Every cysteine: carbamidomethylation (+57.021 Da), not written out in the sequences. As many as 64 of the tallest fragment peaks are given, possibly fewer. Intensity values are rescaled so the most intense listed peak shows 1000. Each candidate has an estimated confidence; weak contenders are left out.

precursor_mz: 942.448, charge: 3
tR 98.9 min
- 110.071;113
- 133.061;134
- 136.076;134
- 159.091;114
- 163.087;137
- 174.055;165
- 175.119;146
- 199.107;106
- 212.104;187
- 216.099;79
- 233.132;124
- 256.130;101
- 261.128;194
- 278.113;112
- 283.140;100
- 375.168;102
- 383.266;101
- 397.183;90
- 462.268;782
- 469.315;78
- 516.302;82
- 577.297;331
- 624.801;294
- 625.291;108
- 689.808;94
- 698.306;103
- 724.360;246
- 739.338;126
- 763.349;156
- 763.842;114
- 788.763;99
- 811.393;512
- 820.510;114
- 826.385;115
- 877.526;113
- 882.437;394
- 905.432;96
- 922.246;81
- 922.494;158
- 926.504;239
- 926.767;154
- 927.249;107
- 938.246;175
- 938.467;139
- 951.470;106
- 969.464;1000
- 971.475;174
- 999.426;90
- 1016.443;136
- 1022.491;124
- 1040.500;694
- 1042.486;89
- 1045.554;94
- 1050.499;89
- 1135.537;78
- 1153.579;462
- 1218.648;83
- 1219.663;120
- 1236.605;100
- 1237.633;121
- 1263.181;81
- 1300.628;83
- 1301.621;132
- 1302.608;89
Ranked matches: {"W[Trp->Kynurenin]SPTGPGTNNPNANLM[Oxidation]LASASFDSTVR": "probable, 90%"}
Molecular formula: C119H185N35O43S; Monoisotopic mass: 2824.3086 Da; Explained intensity: 61%; Measured neutral mass: 2824.322 Da; Order not shown by the fragments: W1-S2, T4-N10, P11-L15, S24-V26
Labelled peaks:
- 110.071;113 [unknown]
- 133.061;134 [unknown]
- 136.076;134 [unknown]
- 159.091;114 [immonium W]
- 163.087;137 [a1]
- 174.055;165 [unknown]
- 175.119;146 [y1]
- 199.107;106 [internal-PT]
- 212.104;187 [internal-NP]
- 216.099;79 [internal-TN]
- 233.132;124 [internal-LM[Oxidation]-CO]
- 256.130;101 [internal-PTG]
- 261.128;194 [internal-LM[Oxidation]]
- 278.113;112 [b2]
- 283.140;100 [internal-PNA]
- 375.168;102 [b3]
- 383.266;101 [unknown]
- 397.183;90 [internal-NPNA]
- 462.268;782 [y4]
- 469.315;78 [unknown]
- 516.302;82 [unknown]
- 577.297;331 [y5]
- 624.801;294 [unknown]
- 625.291;108 [unknown]
- 689.808;94 [unknown]
- 698.306;103 [unknown]
- 724.360;246 [y6]
- 739.338;126 [unknown]
- 763.349;156 [unknown]
- 763.842;114 [unknown]
- 788.763;99 [unknown]
- 811.393;512 [y7]
- 820.510;114 [unknown]
- 826.385;115 [unknown]
- 877.526;113 [unknown]
- 882.437;394 [y8]
- 905.432;96 [y17(2+)]
- 922.246;81 [unknown]
- 922.494;158 [unknown]
- 926.504;239 [unknown]
- 926.767;154 [unknown]
- 927.249;107 [unknown]
- 938.246;175 [unknown]
- 938.467;139 [unknown]
- 951.470;106 [y9-H2O]
- 969.464;1000 [y9]
- 971.475;174 [unknown]
- 999.426;90 [b10-NH3]
- 1016.443;136 [b10]
- 1022.491;124 [y10-H2O]
- 1040.500;694 [y10]
- 1042.486;89 [unknown]
- 1045.554;94 [unknown]
- 1050.499;89 [unknown]
- 1135.537;78 [unknown]
- 1153.579;462 [y11]
- 1218.648;83 [unknown]
- 1219.663;120 [unknown]
- 1236.605;100 [unknown]
- 1237.633;121 [unknown]
- 1263.181;81 [unknown]
- 1300.628;83 [y12]
- 1301.621;132 [y12+i]
- 1302.608;89 [unknown]

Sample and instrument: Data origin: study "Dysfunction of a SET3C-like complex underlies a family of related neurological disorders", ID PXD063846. Material from Mus musculus was analysed. Conditions of this sample: strain: Flp-In T-REx 293; material: cells; genotype: TBLR1 knockout; treatment: bait: wild-type TBLR1-mCherry. Protease for the digest: trypsin. Method used for fragmentation: HCD.